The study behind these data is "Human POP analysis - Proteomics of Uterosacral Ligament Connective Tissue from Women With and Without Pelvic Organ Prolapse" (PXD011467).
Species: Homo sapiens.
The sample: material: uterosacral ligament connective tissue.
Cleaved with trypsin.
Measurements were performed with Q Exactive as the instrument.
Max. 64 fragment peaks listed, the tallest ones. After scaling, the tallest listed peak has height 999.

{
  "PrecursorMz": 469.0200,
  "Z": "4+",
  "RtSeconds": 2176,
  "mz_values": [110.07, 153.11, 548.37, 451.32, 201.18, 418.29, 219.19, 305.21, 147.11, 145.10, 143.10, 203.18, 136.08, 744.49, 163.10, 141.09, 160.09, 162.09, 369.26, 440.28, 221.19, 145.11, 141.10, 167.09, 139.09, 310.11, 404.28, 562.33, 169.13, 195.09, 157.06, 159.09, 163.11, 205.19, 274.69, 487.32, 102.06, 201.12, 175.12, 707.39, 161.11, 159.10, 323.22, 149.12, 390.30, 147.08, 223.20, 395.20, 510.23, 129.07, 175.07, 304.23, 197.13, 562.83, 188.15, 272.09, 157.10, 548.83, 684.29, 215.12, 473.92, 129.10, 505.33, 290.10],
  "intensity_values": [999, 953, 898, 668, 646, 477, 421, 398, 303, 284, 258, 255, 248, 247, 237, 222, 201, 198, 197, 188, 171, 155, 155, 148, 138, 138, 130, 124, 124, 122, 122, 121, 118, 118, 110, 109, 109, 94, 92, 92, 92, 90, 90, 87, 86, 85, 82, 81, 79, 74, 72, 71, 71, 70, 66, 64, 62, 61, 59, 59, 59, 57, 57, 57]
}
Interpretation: [iTRAQ8plex]-ISSDLDGHPVPK[iTRAQ8plex] (prob. 0.99)
Monoisotopic mass: 1872.0566 Da
Mass error: -3.1 ppm
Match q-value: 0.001
Source protein: Transketolase (TKT, P29401)
Protein positions: 103-114
Observed mass: 1872.051 Da
Peak assignments: 451.32 -> y1; 548.37 -> y2; 274.69 -> y2²⁺; 744.49 -> y4; 418.29 -> b1; 505.33 -> b2; 707.39 -> b4; 487.32 -> b2-H2O; 390.30 -> a1; 272.09 -> internal-SSD-H2O; 290.10 -> internal-SSD; 310.11 -> internal-DGH; 110.07 -> immonium H; 305.21 -> tag ion